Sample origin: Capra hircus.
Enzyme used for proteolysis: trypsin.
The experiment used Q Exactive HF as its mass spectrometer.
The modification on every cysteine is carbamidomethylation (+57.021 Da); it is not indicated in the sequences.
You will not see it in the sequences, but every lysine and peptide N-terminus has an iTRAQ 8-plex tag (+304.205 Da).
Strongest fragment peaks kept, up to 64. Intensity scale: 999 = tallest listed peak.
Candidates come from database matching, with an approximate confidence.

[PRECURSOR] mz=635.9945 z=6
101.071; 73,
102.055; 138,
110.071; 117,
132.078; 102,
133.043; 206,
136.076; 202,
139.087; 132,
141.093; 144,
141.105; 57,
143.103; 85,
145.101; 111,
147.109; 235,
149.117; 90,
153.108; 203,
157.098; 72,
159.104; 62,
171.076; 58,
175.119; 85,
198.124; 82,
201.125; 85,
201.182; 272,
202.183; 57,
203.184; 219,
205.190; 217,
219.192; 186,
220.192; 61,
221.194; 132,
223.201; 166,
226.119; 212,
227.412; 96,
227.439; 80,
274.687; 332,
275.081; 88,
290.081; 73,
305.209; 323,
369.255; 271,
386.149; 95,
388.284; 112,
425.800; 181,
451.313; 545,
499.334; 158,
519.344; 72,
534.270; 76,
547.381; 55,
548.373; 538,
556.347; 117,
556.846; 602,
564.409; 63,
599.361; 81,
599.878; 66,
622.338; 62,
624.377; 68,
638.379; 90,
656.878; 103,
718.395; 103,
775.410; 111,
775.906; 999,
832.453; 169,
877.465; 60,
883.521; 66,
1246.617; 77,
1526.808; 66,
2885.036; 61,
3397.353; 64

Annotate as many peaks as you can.
101.071 imm. Q; 102.055 imm. E; 133.043 imm. C(cam); 136.076 imm. Y; 198.124 int PQ-CO; 226.119 int PQ; 274.687 y2++; 290.081 int CE; 305.209 intact tag; 369.255 b1++; 386.149 int PQC; 425.800 b2++; 451.313 y1; 499.334 b3++; 519.344 y4++; 548.373 y2; 556.846 b4++; 599.361 y5++; 638.379 b5++; 656.878 y6++; 718.395 b6++; 775.906 b7++; 832.453 b8++

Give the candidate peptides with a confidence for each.
KLFDYCDIPQCESSFDCGKPK
Reliability: firm

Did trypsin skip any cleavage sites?
n = 1; after K1.

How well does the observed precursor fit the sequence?
The mass error is -7.0 ppm, as the calculated m/z is 635.9990.